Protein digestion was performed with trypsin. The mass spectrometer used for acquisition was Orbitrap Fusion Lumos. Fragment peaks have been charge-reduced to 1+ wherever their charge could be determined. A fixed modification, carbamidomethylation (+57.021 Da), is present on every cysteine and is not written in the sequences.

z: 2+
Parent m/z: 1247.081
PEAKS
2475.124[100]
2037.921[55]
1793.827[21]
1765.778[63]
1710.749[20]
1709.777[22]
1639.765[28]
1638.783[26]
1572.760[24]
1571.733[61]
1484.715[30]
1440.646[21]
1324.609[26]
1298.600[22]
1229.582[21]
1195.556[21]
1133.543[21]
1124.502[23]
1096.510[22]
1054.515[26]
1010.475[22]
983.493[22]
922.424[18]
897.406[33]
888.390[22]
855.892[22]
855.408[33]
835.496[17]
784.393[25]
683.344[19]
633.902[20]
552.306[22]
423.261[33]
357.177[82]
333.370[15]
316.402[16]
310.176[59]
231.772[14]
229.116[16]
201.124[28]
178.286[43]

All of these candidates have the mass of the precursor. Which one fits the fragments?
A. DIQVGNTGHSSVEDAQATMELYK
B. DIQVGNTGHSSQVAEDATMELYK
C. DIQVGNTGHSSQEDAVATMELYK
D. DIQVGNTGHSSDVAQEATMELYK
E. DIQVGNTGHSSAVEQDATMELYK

A; DIQVGNTGHSSVEDAQATMELYK. The number of matched b and y ions is 19 for A, 14 for B, 14 for C, 14 for D and 14 for E.

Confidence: firm
Peak annotations: 201.124: a2 | 229.116: b2 | 310.176: y2 | 357.177: b3 | 423.261: y3 | 552.306: y4 | 683.344: y5 | 784.393: y6 | 897.406: b18-17^2+ | 922.424: b9 | 983.493: y8 | 1010.475: y19-18^2+ | 1054.515: y9 | 1096.510: b11 | 1124.502: y21-17^2+ | 1195.556: b12 | 1298.600: y11 | 1324.609: b13 | 1484.715: y13 | 1571.733: y14 | 1709.777: b17 | 1765.778: y16 | 1793.827: b18-17 | 2037.921: y19